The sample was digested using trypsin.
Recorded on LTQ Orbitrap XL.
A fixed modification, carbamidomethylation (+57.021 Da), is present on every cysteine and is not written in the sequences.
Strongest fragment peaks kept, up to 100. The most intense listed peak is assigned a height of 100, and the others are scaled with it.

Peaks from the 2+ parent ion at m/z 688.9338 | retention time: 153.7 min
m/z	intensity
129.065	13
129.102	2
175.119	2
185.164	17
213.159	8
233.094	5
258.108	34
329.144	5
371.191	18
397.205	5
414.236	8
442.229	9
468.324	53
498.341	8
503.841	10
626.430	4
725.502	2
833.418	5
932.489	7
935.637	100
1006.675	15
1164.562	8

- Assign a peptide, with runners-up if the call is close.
  * GAELAPLVKPLLR - 99%

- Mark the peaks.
  129.07 → b(2)
175.12 → y(1)
185.16 → internal LV-28
213.16 → internal LV
258.11 → b(3)
371.19 → b(4)
414.24 → a(5)
442.23 → b(5)
468.32 → y(8)^2
498.34 → y(4)
503.84 → y(9)^2
626.43 → y(5)
725.50 → y(6)
935.64 → y(8)
1006.68 → y(9)